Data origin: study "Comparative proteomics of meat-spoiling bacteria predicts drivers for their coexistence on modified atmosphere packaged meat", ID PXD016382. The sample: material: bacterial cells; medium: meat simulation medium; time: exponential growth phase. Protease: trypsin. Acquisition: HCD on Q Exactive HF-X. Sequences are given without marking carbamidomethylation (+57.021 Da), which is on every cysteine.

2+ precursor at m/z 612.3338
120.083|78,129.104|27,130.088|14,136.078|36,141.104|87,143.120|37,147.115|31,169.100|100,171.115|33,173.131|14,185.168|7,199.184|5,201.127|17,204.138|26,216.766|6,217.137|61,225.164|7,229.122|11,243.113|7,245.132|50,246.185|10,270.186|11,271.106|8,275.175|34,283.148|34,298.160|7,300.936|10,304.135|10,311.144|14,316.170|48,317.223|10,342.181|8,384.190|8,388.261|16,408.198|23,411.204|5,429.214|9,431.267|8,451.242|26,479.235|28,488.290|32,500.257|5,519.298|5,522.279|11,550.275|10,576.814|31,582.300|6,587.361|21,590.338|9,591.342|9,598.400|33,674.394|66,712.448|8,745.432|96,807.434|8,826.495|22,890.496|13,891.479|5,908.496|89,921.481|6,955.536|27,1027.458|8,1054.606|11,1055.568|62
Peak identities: y1 +K (147.115) | y2 +V (246.185) | y3 +A (317.223) | y4 +N (431.267) | y5 +G (488.290) | y6 +V (587.361) | y7 +S (674.394) | y8 +A (745.432) | y9 +Y (908.496) | y10 +F (1055.568) | y11++ +P (576.814) | b2 +AP (169.100) | b3 +F (316.170) | b4 +Y (479.235) | b5 +A (550.275) | y1-H2O (129.104) | y1-NH3 (130.088) | b3-H2O (298.160) | a2 (141.104) | a4 (451.242) | a5 (522.279) | internal AV-CO (143.120) | internal AV (171.115) | internal PF-CO (217.137) | internal GNA (243.113) | internal PF (245.132) | internal FY-CO (283.148) | internal FY (311.144) | internal VGNA (342.181) | internal PFY (408.198) | immonium F (120.083) | immonium Y (136.078)
Top candidate: APFYASVGNAVK (0.99)
Mods: none | Chemical formula: C57H86N14O16 | Calculated mass: 1222.6346 Da | Precursor mass error: +15.0 ppm | Explained intensity: 76% | Bond coverage: 11 of 11 | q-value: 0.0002 | Measured neutral mass: 1222.653 Da | Stretches of unproven order: none